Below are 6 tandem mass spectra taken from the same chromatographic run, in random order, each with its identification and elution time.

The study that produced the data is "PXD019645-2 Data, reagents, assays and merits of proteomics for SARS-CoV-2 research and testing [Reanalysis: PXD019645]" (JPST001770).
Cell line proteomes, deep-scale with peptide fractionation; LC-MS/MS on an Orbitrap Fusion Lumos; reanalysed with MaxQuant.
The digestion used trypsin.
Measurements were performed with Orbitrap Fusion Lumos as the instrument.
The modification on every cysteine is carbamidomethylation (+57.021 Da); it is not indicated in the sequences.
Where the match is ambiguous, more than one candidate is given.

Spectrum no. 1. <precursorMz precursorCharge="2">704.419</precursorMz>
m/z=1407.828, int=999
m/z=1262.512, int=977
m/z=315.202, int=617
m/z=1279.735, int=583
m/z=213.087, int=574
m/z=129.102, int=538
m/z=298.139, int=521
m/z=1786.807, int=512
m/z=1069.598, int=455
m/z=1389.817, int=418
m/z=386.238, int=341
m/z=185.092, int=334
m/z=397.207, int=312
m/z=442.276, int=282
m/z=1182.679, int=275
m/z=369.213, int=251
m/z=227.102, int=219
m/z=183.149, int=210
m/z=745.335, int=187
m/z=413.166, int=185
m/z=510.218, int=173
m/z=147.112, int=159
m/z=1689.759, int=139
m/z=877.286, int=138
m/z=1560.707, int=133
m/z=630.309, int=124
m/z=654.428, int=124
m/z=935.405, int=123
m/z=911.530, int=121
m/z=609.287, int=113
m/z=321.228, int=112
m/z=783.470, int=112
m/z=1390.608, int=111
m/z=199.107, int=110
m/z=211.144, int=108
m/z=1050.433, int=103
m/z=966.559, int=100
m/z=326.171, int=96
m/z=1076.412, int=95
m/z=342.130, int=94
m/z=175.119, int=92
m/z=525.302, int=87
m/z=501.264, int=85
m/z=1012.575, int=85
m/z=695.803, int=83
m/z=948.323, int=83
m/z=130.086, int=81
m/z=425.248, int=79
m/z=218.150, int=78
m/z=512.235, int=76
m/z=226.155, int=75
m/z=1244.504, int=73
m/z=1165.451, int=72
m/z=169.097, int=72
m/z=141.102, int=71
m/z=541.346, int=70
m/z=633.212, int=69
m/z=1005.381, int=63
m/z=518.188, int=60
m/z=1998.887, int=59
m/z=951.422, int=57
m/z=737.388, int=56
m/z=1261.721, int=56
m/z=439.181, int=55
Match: KPLGTQELVPGLR [confident]
Matched peaks: 175.119 y1, 226.155 b2, 321.228 b3-18, 369.213 internal-PLGT, 425.248 y4-17, 442.276 y4, 541.346 y5, 654.428 y6, 737.388 b7-17, 783.470 y7, 911.530 y8, 966.559 b9, 1012.575 y9, 1069.598 y10, 1182.679 y11, 1261.721 y12-18, 1279.735 y12, 1407.828 parent
tR = 9.5 min

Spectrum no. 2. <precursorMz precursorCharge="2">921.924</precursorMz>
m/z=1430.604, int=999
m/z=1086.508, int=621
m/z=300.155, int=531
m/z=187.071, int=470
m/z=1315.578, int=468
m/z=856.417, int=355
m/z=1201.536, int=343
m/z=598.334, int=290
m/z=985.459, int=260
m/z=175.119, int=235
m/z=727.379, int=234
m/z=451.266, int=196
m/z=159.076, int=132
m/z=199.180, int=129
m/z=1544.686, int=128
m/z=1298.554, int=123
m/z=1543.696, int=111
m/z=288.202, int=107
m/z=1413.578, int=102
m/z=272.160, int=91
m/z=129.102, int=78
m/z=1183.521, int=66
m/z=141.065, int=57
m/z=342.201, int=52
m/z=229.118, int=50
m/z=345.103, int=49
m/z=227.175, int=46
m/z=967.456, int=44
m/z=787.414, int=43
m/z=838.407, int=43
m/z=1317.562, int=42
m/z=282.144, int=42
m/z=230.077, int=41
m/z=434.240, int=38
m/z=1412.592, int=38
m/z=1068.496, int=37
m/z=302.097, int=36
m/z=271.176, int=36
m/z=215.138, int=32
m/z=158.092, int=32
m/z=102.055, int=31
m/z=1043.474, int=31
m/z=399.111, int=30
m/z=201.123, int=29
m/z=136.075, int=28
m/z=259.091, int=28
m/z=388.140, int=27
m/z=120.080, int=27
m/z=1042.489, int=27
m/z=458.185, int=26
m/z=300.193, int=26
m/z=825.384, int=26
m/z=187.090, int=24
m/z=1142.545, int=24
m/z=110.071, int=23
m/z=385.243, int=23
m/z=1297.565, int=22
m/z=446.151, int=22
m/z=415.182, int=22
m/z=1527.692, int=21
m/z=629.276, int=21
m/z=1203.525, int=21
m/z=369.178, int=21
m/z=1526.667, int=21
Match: GEIIDNDTEEEFYLR [confident]
Matched peaks: 102.055 Imm-E, 120.080 Imm-F, 136.075 Imm-Y, 158.092 y1-17, 159.076 a2, 175.119 y1, 187.071 b2, 199.180 internal-II-28, 201.123 internal-ID-28, 227.175 internal-II, 229.118 internal-ID, 230.077 internal-DN, 259.091 internal-EE, 271.176 y2-17, 272.160 a3, 282.144 b3-18, 288.202 y2, 300.155 b3, 342.201 internal-IID, 345.103 internal-DND, 434.240 y3-17, 446.151 internal-DNDT, 451.266 y3, 458.185 internal-IDND, 598.334 y4, 727.379 y5, 838.407 y6-18, 856.417 y6, 967.456 y7-18, 985.459 y7, 1068.496 y8-18, 1086.508 y8, 1183.521 y9-18, 1201.536 y9, 1297.565 y10-18, 1298.554 y10-17, 1315.578 y10, 1412.592 y11-18, 1413.578 y11-17, 1430.604 y11, 1526.667 y12-17, 1543.696 y12
tR = 12.5 min

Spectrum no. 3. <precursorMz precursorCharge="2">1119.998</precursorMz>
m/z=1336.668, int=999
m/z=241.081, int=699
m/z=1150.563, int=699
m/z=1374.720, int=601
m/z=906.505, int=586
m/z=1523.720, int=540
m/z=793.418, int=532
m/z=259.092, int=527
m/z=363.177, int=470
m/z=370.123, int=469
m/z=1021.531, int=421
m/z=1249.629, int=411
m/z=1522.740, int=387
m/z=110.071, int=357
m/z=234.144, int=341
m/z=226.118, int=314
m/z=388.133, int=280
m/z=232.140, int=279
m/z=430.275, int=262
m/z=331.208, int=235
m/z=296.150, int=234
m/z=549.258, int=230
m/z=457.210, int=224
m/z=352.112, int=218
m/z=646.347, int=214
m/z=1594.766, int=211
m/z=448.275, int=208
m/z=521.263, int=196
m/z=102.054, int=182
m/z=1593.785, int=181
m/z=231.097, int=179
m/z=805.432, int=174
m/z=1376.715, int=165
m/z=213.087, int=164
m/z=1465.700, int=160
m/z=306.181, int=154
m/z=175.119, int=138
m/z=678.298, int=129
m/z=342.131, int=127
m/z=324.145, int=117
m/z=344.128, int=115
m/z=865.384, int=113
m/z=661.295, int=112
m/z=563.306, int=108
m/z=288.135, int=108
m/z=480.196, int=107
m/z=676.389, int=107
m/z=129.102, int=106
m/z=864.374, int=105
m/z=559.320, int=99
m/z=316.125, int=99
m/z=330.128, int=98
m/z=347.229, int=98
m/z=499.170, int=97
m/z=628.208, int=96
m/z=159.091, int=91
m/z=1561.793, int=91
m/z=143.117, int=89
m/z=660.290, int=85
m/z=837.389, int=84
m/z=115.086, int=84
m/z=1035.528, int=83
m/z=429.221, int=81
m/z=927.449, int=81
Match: EEEEEAGESVEDIFSEVVGR [confident]
Matched peaks: 102.054 a1, 175.119 y1, 231.097 a2, 232.140 y2, 241.081 b2-18, 259.092 b2, 330.128 internal-EEA, 331.208 y3, 370.123 b3-18, 388.133 b3, 430.275 y4, 499.170 b4-18, 559.320 y5, 628.208 b5-18, 646.347 y6, 793.418 y7, 906.505 y8, 1021.531 y9, 1150.563 y10, 1249.629 y11, 1336.668 y12, 1465.700 y13, 1522.740 y14, 1593.785 y15
tR = 16.5 min

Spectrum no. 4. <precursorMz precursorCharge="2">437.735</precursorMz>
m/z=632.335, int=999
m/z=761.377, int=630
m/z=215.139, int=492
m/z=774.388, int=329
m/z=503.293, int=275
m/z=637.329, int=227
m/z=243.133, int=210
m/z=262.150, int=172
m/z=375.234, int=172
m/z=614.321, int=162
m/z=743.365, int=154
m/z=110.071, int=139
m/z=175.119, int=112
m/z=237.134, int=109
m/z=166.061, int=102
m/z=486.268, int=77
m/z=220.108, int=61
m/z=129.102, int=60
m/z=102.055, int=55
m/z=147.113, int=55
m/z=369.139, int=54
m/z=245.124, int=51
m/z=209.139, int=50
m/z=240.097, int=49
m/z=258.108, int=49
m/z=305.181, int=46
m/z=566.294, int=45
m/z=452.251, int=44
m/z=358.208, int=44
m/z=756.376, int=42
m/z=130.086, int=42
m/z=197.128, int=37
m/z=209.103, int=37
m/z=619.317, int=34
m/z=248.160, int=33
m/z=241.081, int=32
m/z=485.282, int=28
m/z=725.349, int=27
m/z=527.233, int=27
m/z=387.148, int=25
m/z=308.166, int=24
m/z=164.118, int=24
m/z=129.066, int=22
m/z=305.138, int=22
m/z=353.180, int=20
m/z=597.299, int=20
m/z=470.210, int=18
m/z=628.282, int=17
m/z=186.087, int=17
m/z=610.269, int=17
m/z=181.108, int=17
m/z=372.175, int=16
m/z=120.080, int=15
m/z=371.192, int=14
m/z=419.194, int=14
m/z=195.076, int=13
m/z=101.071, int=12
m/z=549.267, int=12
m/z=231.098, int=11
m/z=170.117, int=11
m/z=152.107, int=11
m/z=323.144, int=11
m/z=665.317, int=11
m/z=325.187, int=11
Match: LEEQLSR [confident]
Matched peaks: 101.071 Imm-Q, 102.055 Imm-E, 175.119 y1, 215.139 a2, 240.097 internal-EQ-18, 243.133 b2, 245.124 y2-17, 258.108 internal-EQ, 262.150 y2, 353.180 internal-EQL-18, 358.208 y3-17, 369.139 internal-EEQ-18, 371.192 internal-EQL, 372.175 b3, 375.234 y3, 387.148 internal-EEQ, 485.282 y4-18, 486.268 y4-17, 503.293 y4, 614.321 y5-18, 632.335 y5, 743.365 y6-18, 761.377 y6
tR = 5.0 min

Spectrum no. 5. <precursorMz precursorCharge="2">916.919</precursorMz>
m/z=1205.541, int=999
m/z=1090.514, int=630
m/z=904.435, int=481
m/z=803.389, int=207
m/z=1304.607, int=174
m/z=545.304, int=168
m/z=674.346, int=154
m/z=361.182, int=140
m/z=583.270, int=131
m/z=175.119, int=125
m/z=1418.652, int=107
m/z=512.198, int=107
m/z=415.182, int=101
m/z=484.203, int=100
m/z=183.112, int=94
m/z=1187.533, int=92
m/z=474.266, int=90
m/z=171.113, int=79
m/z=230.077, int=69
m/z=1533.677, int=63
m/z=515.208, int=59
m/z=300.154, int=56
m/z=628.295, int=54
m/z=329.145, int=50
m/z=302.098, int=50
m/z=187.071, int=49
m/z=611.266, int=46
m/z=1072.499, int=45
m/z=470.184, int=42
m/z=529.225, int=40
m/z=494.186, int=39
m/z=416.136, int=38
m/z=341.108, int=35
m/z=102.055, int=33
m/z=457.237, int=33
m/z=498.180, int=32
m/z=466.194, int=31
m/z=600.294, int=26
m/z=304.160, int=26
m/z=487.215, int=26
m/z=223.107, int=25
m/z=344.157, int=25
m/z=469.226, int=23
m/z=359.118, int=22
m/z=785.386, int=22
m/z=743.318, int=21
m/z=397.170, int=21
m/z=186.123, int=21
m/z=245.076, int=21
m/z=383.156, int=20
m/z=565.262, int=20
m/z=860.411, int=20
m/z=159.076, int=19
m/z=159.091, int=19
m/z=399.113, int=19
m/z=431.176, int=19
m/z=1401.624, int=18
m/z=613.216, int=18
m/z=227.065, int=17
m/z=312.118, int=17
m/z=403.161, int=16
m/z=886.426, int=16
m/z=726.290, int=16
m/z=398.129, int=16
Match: LGEDNVDWTEEALGER [confident]
Matched peaks: 102.055 Imm-E, 159.076 internal-GE-28, 159.091 Imm-W, 171.113 b2, 175.119 y1, 187.071 internal-GE, 227.065 internal-ED-18, 230.077 internal-DN, 245.076 internal-ED, 300.154 b3, 302.098 internal-GED, 304.160 y2, 329.145 internal-DNV, 341.108 internal-EDN-18, 344.157 y3-17, 359.118 internal-EDN, 361.182 y3, 397.170 b4-18, 403.161 internal-DWT, 415.182 b4, 431.176 internal-TEEA, 457.237 y4-17, 474.266 y4, 512.198 b5-17, 529.225 b5, 545.304 y5, 600.294 a6, 611.266 b6-17, 628.295 b6, 674.346 y6, 726.290 b7-17, 743.318 b7, 803.389 y7, 886.426 y8-18, 904.435 y8, 1072.499 y9-18, 1090.514 y9, 1187.533 y10-18, 1205.541 y10, 1304.607 y11, 1401.624 y12-17, 1418.652 y12, 1533.677 y13
tR = 12.7 min

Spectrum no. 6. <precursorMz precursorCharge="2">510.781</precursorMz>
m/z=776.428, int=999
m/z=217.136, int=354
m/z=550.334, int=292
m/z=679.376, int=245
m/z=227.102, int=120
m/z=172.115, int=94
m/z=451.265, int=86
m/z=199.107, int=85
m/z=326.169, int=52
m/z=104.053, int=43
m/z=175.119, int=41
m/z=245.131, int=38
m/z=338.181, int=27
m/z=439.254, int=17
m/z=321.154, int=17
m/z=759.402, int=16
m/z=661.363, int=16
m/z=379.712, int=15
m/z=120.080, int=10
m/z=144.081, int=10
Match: MLPEVLYR [confident]
Matched peaks: 104.053 Imm-M, 175.119 y1, 199.107 internal-PE-28, 217.136 a2, 227.102 internal-PE, 245.131 b2, 321.154 y2-17, 326.169 internal-PEV, 338.181 y2, 379.712 y6-18^2, 439.254 internal-LPEV, 451.265 y3, 550.334 y4, 661.363 y5-18, 679.376 y5, 759.402 y6-17, 776.428 y6
tR = 11.2 min